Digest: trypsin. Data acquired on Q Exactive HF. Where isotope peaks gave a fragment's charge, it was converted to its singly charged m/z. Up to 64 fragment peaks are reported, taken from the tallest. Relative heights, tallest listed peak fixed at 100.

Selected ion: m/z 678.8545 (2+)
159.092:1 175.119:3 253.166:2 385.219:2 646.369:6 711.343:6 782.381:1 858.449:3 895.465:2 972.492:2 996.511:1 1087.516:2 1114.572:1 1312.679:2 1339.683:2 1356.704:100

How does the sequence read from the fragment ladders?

For precursor m/z 678.8545 and charge 2+: neutral mass 1355.694 Da.

With water plus a proton (19.018) as the starting point, the y ladder from the C-terminus reads:
y1 175.119: +156.101 = R
y(n) 646.369: +471.250 = a gap of unknown composition
y(n) 858.449: +212.080 = possibly D + P (order not shown)
y(n) 972.492: +114.043 = N
y(n) 1087.516: +115.024 = D
MH+ exceeds the last y ion by 269.19, corresponding to possibly L/I + R (order not shown)

Series: b; read from: N-terminus; start: a proton (1.007):
b(n) 385.219: +384.212 = a gap of unknown composition
b(n) 711.343: +326.124 = possibly Y + Y
b(n) 782.381: +71.038 = A
b(n) 895.465: +113.084 = L/I
b(n) 996.511: +101.046 = T
Remainder from the last b ion to MH+ minus water: 342.18 = possibly R + W (order not shown)

Joining the ladders at b 996.511 and y 175.119: 186.08 = W

Result: [269.19]DN[212.080]ALTWR, incomplete where a mass is shown. Read L as L or I.

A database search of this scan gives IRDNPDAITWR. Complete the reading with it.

The gap of 269.19 is IR, calculated 269.185.
The gap of 212.080 is PD, calculated 212.080.
Peptide mass: 1355.695 Da (calculated).

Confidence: very high, 99%
Annotation:
imm W	159.092
y1	175.119
b2-NH3	253.166
b3	385.219
y5	646.369
b6	711.343
b7	782.381
y7	858.449
b8	895.465
y8	972.492
b9	996.511
y9	1087.516
prec	1356.704